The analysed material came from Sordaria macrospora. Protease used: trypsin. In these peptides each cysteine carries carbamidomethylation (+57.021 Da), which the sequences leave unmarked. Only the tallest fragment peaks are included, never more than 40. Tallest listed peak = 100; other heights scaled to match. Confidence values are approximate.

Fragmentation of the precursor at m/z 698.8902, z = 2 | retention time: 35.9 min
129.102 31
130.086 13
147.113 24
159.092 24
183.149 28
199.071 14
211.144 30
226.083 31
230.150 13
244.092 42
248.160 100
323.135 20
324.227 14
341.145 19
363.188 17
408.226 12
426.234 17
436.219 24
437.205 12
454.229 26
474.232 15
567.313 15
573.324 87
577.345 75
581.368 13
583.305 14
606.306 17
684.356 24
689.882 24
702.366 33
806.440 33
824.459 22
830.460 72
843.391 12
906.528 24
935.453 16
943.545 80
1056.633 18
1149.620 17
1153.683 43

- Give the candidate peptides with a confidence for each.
  1. ENPLLKEPLDTK [99%]

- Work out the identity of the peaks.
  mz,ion
248.160,y2
573.324,y5
943.545,y8
577.345,y10++
830.460,y7
1153.683,y10
244.092,b2
806.440,b7-H2O
702.366,y6
129.102,y1-H2O
226.083,b2-H2O
211.144,internal-PL
183.149,internal-PL-CO
454.229,b4
147.113,y1
684.356,y6-H2O
689.882,prec-H2O++
436.219,b4-H2O
323.135,b3-H2O
341.145,b3
1056.633,y9
1149.620,b10
363.188,y3
426.234,a4
567.313,b5
324.227,internal-PLL
230.150,y2-H2O
581.368,internal-PLLKE
130.086,y1-NH3
437.205,b4-NH3

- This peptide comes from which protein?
  Phosphoketolase (SMACR_06396, A0A8S8ZI62), residues 54 to 65.

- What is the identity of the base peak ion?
  That peak, m/z 248.160, is y2: the last 2 residues (TK), charge 1+.